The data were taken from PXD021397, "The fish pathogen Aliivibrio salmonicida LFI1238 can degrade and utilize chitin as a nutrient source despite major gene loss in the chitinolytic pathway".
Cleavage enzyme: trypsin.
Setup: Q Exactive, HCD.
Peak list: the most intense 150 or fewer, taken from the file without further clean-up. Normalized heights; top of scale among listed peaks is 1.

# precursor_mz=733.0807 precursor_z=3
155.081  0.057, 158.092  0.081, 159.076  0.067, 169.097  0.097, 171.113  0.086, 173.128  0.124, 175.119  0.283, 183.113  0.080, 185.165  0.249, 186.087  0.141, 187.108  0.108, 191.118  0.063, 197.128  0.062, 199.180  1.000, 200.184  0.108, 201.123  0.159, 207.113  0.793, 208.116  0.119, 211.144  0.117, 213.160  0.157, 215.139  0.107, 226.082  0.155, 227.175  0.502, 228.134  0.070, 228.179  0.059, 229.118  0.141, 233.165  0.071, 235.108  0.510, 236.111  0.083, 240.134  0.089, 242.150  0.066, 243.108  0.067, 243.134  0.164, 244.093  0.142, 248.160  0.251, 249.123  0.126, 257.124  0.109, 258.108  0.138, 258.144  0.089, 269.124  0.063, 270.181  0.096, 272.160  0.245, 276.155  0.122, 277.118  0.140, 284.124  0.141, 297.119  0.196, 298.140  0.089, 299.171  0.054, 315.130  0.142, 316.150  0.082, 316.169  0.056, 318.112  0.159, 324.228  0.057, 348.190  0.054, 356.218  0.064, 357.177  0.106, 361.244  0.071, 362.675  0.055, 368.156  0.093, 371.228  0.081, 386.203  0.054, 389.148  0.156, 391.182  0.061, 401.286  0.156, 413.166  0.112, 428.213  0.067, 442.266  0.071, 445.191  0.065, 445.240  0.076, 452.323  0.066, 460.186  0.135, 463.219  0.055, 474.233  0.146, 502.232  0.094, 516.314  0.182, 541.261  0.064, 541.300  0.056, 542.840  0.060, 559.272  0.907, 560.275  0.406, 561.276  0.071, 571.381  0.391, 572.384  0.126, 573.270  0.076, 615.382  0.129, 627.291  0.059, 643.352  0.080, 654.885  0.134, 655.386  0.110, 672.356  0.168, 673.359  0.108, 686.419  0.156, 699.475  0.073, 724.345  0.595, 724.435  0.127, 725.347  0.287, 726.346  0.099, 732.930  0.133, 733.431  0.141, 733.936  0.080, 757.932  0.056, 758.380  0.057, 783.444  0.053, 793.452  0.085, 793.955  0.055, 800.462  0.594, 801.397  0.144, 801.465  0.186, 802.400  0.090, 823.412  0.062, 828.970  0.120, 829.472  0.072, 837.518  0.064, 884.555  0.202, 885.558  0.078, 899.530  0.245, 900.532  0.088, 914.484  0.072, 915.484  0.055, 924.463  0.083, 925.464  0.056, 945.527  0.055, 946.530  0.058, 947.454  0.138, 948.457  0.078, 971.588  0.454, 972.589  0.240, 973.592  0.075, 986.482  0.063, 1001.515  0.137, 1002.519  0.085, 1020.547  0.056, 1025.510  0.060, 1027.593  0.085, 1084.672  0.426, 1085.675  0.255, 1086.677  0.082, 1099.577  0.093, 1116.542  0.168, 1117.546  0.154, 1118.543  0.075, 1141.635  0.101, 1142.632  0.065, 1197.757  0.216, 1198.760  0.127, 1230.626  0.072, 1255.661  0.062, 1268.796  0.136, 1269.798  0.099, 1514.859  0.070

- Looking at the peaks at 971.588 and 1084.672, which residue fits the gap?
  Measured gap 113.084 versus residue mass 113.084: a match to leucine or isoleucine (L/I).

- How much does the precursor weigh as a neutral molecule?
  Mass (neutral) 2196.220 Da, computed as (m/z − 1.00728) × 3.

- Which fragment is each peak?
  248.160 (y2 +TK); 361.244 (y3 +I); 571.381 (y5 +PL); 699.475 (y6 +K); 884.555 (y8 +GQ); 971.588 (y9 +S); 1084.672 (y10 +I); 542.840 (y10(2+)); 1197.757 (y11 +I); 1268.796 (y12 +A); 1514.859 (y14 +DM); 757.932 (y14(2+)); 793.452 (y15(2+) +A); 828.970 (y16(2+) +A); 227.175 (b2 +LL); 356.218 (b3 +E); 541.300 (b5 +NA); 199.180 (a2); 240.134 (int(ISG-18)); 257.124 (int(NAA)); 258.108 (int(AAD)); 258.144 (int(ISG)); 297.119 (int(ENA-18)); 315.130 (int(ENA)); 316.169 (int(MAI)); 318.112 (int(ADM)); 324.228 (int(PLI)); 357.177 (int(LEN)); 371.228 (int(IISG)); 386.203 (int(ISGQ)); 389.148 (int(AADM)); 428.213 (int(LENA)); 452.323 (int(KPLI)); 200.184 (a2+i); 228.179 (b2+i); 572.384 (y5+i); 793.955 (y15(2+)+i); 829.472 (y16(2+)+i); 885.558 (y8+i); 972.589 (y9+i); 973.592 (y9+2i); 1085.675 (y10+i); 1086.677 (y10+2i); 1198.760 (y11+i); 1269.798 (y12+i)

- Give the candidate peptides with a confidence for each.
  LLENAAADMAIISGQKPLITK
P(correct): 0.99
Apparently also in the isolation window: SFIDSLEIPADEK (2+, m/z 732.37): 235.108 (b2); 276.155 (y2); 348.190 (b3); 391.182 (y3); 463.219 (b4); 559.272 (y5); 672.356 (y6); 801.397 (y7); 914.484 (y8); 1001.515 (y9); 1002.519 (b9); 1116.542 (y10)